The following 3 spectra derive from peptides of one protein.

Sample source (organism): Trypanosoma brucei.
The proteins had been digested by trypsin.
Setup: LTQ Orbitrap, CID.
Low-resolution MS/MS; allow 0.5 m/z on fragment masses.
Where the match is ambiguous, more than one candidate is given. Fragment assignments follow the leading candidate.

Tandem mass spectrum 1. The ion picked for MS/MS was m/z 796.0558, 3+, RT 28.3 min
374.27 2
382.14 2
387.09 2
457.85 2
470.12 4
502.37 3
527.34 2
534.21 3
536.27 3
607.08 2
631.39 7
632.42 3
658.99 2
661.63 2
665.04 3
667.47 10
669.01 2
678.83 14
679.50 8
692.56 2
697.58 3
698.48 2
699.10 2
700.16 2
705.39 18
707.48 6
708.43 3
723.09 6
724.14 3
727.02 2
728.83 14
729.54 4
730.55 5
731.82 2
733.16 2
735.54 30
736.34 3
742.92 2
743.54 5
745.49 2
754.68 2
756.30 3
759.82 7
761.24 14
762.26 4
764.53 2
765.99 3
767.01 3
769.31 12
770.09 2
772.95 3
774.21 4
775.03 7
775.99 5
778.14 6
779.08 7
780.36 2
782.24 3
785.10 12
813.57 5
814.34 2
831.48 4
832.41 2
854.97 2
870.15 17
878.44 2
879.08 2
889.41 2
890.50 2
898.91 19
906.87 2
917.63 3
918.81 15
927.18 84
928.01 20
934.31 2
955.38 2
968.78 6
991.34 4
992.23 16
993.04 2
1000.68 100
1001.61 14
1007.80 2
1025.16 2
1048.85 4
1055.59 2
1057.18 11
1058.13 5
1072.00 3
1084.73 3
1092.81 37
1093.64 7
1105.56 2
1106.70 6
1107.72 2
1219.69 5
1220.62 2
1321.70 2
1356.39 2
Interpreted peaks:
1000.68  y18^2
927.18  y17^2
1092.81  y20^2
735.54  y12^2
898.91  y16^2
705.39  y19^3
870.15  y15^2
728.83  y20^3
678.83  y11^2
761.24  b8
769.31  b15-H2O^2
785.10  y13^2
1057.18  y19^2
667.47  y18^3
631.39  y5
1106.70  b21^2
1219.69  y10
762.26  b8 13C
831.48  y7
632.42  y5 13C
502.37  y4
534.21  b5
387.09  b4
1105.56  y9
1220.62  y10 13C
832.41  y7 13C
Top candidate: AMALM(+15.99)GGIGVIHNNC(+57.02)TVEQQAR [98%]

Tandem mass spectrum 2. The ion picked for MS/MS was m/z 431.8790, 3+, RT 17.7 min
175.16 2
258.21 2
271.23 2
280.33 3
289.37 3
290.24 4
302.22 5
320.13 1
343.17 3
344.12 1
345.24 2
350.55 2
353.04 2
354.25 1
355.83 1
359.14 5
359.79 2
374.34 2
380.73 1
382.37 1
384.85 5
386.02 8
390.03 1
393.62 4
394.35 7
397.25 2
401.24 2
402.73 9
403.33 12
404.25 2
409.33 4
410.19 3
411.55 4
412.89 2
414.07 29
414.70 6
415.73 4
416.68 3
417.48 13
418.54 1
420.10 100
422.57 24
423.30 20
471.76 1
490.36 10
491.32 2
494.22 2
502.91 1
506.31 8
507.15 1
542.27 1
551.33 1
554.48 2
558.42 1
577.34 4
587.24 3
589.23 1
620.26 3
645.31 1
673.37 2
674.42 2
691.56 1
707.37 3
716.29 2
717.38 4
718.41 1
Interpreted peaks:
403.33  y3
490.36  y4
402.73  b7^2
506.31  b4
302.22  b5^2
577.34  y5
290.24  y2
717.38  b6
289.37  y5^2
343.17  b3
175.16  y1
674.42  y6-NH3
404.25  y3 13C
491.32  y4 13C
718.41  b6 13C
507.15  b4 13C
Top candidate: ARDYPNSSLDR [99%]

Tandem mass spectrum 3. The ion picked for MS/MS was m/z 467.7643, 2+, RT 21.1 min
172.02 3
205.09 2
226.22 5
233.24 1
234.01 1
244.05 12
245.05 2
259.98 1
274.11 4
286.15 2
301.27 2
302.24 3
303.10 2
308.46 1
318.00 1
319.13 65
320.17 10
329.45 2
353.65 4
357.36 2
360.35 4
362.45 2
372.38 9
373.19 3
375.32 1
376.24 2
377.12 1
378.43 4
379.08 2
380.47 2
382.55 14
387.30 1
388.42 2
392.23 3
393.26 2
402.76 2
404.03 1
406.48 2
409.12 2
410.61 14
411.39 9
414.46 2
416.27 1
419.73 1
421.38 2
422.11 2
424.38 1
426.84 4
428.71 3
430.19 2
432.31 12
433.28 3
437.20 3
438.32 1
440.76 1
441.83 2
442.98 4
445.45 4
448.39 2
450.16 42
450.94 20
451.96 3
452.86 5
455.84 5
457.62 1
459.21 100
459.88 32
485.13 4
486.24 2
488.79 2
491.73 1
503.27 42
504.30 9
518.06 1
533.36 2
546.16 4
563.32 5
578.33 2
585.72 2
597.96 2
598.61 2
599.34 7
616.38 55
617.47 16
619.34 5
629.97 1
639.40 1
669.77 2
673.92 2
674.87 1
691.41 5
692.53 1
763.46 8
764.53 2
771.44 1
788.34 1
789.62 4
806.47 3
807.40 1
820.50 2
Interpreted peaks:
459.21  p-H2O^2
319.13  b3
616.38  y5
503.27  y4
617.47  y5 13C
382.55  y6^2
410.61  y7^2
432.31  b4
244.05  y2
372.38  y3
504.30  y4 13C
763.46  y6
599.34  y5-NH3
563.32  b5
226.22  y2-H2O
691.41  b6
546.16  b5-NH3
302.24  b3-NH3
433.28  b4 13C
172.02  b2
764.53  y6 13C
692.53  b6 13C
Top candidate: NGFIMKPK [99%]

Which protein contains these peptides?
Inosine-5'-monophosphate dehydrogenase (P50098).

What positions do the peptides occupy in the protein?
AMALMGGIGVIHNNCTVEQQAR (77-98), NGFIMKPK (108-115), ARDYPNSSLDR (224-234).

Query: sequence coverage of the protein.
8%, that is 41 of 512 residues.